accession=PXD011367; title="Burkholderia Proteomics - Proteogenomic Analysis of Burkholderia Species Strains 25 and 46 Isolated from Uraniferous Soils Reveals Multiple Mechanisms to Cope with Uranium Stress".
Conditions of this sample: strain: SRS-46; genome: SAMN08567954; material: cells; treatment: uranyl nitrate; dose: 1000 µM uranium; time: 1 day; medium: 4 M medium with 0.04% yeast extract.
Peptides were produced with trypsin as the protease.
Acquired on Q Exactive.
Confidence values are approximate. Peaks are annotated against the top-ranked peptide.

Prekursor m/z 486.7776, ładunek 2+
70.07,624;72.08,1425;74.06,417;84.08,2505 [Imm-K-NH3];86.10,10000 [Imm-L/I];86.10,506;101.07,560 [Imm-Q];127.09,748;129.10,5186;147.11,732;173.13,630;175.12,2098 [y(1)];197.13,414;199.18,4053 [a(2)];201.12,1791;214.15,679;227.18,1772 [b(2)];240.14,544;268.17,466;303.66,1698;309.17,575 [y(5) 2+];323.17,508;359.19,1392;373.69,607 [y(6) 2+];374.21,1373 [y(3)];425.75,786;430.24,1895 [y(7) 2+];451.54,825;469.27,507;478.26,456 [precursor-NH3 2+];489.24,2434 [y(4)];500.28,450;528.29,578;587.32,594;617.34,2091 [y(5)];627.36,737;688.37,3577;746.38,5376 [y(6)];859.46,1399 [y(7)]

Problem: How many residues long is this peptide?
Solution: Residues: 8.

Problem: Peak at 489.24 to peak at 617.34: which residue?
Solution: Observed 128.10, residue mass 128.09, matched to lysine (K).

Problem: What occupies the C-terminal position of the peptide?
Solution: Arginine (R).

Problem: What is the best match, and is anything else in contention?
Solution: LLEKDAQR
Confidence: confident
Lower-ranked matches: none close

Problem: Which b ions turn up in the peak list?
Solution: b2.

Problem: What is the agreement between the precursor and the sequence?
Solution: The calculated value is m/z 486.7773, and the resulting error is +0.7 ppm.